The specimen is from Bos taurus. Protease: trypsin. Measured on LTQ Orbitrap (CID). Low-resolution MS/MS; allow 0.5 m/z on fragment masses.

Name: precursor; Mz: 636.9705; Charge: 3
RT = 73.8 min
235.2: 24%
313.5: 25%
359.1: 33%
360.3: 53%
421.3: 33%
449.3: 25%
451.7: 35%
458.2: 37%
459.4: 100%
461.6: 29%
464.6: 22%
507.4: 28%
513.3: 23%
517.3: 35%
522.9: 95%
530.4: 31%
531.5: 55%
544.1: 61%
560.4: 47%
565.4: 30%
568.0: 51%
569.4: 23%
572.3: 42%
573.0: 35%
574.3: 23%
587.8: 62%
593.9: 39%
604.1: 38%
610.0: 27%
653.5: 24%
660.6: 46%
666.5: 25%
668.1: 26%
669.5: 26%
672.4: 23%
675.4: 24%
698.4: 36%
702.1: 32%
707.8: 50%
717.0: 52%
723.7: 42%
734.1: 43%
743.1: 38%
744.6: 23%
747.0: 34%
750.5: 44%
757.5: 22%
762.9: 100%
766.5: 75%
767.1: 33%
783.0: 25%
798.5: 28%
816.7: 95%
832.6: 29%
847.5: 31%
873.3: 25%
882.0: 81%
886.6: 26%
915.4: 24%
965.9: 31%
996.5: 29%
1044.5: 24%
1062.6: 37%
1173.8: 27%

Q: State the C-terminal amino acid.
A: Lysine, i.e. K.

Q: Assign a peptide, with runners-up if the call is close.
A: C[Carbamidomethyl]VVTAEDGTESEATVNVK
Certainty: 99%

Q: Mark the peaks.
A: 359.1 is b3; 360.3 is y3; 459.4 is y4; 513.3 is b5-H2O; 531.5 is b5; 560.4 is y5; 568.0 is y11²⁺; 666.5 is b13-H2O²⁺; 675.4 is b13²⁺; 757.5 is b7-H2O; 832.6 is b16²⁺ or b8; 847.5 is y8; 873.3 is b17-H2O²⁺; 882.0 is b17²⁺; 915.4 is b9-H2O; 1044.5 is b10-H2O; 1062.6 is b10